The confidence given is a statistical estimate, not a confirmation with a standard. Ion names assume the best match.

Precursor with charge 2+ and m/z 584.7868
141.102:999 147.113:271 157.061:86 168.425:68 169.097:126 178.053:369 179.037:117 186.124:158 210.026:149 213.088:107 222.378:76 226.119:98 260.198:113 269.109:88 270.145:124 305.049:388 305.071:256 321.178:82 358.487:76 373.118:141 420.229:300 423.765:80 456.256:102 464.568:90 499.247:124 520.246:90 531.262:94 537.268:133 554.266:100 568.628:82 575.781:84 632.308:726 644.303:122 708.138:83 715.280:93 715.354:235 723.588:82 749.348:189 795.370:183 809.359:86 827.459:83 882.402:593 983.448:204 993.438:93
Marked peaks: 147.113 is y1 +K, 260.198 is y2 +I, 420.229 is y3 +C[Carbamidomethyl], 632.308 is y5 +PD, 795.370 is y6 +Y, 882.402 is y7 +S, 983.448 is y8 +T, 186.124 is b1 +[Carbamidomethyl]-K, 537.268 is b4 +TSY, 749.348 is b6 +PD, 270.145 is b2-17, 520.246 is b4-17, 575.781 is prec-18^2, 373.118 is int. PDC[Carbamidomethyl]
Hits:
#1 [Carbamidomethyl]-KTSYPDC[Carbamidomethyl]IK (prob. 0.65)
#2 K[Carbamidomethyl]TSYPDC[Carbamidomethyl]IK (prob. 0.25)
The peaks do not settle the modification site.

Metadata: Sampled organism(s): Mus musculus. Recorded for this sample: material: cerebrospinal fluid. Proteolytic enzyme: trypsin. Precursors were fragmented using HCD; instrument: Q Exactive HF.